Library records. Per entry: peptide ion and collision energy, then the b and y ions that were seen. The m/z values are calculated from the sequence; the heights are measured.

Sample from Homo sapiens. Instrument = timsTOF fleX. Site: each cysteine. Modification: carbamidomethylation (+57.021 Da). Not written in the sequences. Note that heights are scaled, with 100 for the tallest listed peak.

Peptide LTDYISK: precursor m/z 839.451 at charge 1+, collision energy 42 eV
330.166 39 b(3)
347.229 73 y(3)
493.229 49 b(4)
510.292 53 y(4)
606.313 100 b(5)
625.319 33 y(5)
693.345 27 b(6)

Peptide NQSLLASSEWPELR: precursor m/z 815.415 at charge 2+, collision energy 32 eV
330.141 91 b(3)
443.225 89 b(4)
514.298 100 y(4)
556.309 80 b(5)
627.346 62 b(6)
801.410 52 b(8)
916.452 76 y(7)
1003.484 58 y(8)
1074.521 96 y(9)
1116.532 11 b(10)
1187.605 27 y(10)

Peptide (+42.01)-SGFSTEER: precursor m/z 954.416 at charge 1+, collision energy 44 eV
334.140 100 b(3)
522.219 78 b(5)
534.252 93 y(4)
621.284 89 y(5)
825.374 51 y(7)